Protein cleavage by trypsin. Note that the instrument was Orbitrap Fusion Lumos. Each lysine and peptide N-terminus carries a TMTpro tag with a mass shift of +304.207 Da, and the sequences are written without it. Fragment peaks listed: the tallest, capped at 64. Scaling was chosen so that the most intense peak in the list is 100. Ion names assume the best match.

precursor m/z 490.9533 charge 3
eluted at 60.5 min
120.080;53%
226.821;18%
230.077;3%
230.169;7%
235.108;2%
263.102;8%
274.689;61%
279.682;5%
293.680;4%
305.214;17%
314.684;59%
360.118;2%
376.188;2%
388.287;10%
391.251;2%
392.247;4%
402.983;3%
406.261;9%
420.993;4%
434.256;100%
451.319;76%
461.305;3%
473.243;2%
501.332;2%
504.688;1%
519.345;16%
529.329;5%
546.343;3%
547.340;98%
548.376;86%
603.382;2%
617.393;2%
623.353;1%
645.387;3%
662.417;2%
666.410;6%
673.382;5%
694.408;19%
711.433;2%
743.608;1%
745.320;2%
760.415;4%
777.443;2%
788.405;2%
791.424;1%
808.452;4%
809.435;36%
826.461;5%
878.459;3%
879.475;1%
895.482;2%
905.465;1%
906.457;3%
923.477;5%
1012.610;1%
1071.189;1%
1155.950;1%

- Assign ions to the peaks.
  451.319 is y1 +K; 548.376 is y2 +P; 274.689 is y2 2+; 662.417 is y3 +N; 777.443 is y4 +D; 434.256 is b1 +E; 547.340 is b2 +I; 694.408 is b3 +F; 809.435 is b4 +D; 923.477 is b5 +N; 645.387 is y3-NH3; 760.415 is y4-NH3; 529.329 is b2-H2O; 791.424 is b4-H2O; 905.465 is b5-H2O; 906.457 is b5-NH3; 406.261 is a1; 519.345 is a2; 666.410 is a3; 895.482 is a5; 230.077 is int. DN; 235.108 is int. FD-CO; 263.102 is int. FD; 376.188 is int. IFD; 120.080 is Imm-F; 305.214 is intact tag

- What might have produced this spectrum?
  1. EIFDNPK (prob. 0.99)